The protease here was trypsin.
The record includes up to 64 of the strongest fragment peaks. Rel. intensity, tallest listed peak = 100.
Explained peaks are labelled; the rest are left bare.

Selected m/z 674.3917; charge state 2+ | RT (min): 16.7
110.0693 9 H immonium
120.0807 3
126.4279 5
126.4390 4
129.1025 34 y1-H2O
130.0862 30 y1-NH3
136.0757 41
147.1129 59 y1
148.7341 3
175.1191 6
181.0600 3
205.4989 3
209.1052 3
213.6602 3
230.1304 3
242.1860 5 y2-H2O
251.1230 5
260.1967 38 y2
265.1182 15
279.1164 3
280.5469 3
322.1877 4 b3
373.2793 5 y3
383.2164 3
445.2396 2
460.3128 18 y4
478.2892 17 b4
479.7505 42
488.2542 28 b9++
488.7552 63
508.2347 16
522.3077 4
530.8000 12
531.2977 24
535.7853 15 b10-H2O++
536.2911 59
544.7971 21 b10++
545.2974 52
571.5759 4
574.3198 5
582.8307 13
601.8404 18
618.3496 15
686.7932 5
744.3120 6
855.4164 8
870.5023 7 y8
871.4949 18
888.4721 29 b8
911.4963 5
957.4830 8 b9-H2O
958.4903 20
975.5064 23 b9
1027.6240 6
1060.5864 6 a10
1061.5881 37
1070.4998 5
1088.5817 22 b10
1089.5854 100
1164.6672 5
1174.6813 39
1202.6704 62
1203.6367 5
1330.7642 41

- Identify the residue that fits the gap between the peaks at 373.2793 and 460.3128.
  The interval measures 87.0335 and matches serine (S), residue mass 87.0320.

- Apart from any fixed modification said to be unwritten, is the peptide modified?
  No, there is none to report.

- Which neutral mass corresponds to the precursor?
  The m/z less the proton mass (1.00728), all multiplied by 2, is 1346.769 Da.

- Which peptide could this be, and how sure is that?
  {"IAHRPSPESLIK": "almost certain"}

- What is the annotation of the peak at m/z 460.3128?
  The peak at m/z 460.3128 is the ion y4, which here means the last 4 residues (SLIK), charge 1+.

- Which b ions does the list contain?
  b3, b4, b8, b9 and b10.

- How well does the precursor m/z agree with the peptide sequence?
  The calculated m/z comes out at 674.3908, for an error of +1.3 ppm.

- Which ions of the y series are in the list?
  y1, y2, y3, y4 and y8.